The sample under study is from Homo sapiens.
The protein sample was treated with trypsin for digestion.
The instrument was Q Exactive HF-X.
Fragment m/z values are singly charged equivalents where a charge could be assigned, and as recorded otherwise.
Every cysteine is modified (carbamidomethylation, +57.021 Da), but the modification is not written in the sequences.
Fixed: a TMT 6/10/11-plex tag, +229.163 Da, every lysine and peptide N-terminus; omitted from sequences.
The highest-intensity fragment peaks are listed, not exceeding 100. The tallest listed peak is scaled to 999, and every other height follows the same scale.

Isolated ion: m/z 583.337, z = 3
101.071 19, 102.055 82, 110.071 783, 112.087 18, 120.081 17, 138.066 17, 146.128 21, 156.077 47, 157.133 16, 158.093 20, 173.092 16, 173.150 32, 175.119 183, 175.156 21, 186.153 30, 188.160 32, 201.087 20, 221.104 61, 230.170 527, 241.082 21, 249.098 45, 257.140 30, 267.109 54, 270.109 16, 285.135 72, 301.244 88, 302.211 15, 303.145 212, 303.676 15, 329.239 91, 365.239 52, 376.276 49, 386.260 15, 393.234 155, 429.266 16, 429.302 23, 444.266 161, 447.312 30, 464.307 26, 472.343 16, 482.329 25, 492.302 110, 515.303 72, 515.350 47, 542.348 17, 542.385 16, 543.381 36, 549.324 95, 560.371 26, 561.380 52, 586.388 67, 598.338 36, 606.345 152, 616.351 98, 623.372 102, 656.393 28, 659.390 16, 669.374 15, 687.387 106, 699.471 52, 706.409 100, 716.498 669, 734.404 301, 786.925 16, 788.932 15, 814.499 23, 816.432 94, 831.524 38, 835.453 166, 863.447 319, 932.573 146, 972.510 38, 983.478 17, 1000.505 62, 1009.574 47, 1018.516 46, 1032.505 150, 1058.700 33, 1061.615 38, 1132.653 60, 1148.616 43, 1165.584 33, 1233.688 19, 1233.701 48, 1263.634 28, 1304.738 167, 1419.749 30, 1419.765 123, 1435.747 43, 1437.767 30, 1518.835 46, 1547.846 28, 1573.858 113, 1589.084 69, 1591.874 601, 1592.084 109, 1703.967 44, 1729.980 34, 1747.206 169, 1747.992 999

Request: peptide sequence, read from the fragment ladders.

Precursor record: m/z 583.337 | charge 3+ | neutral mass 1746.989 Da.

Reading from the C-terminal end, the y series starts at water plus a proton (19.018):
y1 175.119: +156.101 = R
y ion 716.498: +541.379 = a stretch of undetermined residues
y ion 831.524: +115.026 = D
y ion 932.573: +101.049 = T
y ion 1061.615: +129.042 = E
y ion 1132.653: +71.038 = A
y ion 1233.701: +101.048 = T
y ion 1304.738: +71.037 = A
y ion 1419.765: +115.027 = D
Between the last y ion and the whole peptide (MH+): 328.23 = V with the terminal +229.16

b series from the N-terminal end, starting value H+ (1.007):
b1 329.239: +328.232 = V with the terminal +229.16
b2 444.266: +115.027 = D
b3 515.303: +71.037 = A
b4 616.351: +101.048 = T
b5 687.387: +71.036 = A
b6 816.432: +129.045 = E
b8 1032.505: +216.073 = a gap (could be D + T, or E + S, in either order)

Combined: VDATAETD[gap 541.379]R. These steps give only the mass of each gap.

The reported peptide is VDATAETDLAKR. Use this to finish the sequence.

Gap 541.379 -> LAK[TMT6plex] (541.379)
Total: 1746.988 Da calculated, 1746.989 Da from the precursor.

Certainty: very strong, 99%
Fragment annotation: prec = 1747.992; y4 = 716.498; cleaved tag = 230.170; y1 = 175.119; y10 = 1304.738; b2 = 444.266; b8 = 1032.505; y6 = 932.573; y11 = 1419.765; b5 = 687.387; b4 = 616.351; b6 = 816.432; b1 = 329.239; a1 = 301.244; Imm-E = 102.055; b3 = 515.303; y3-NH3 = 586.388; y8 = 1132.653; y4-NH3 = 699.471; y9 = 1233.701; y2-NH3 = 515.350; y7 = 1061.615; y5 = 831.524; b4-H2O = 598.338; y5-NH3 = 814.499; y1-NH3 = 158.093; Imm-R-NH3 = 112.087; a5 = 659.390; internal-LAK = 542.385; y3++ = 302.211; b5-H2O = 669.374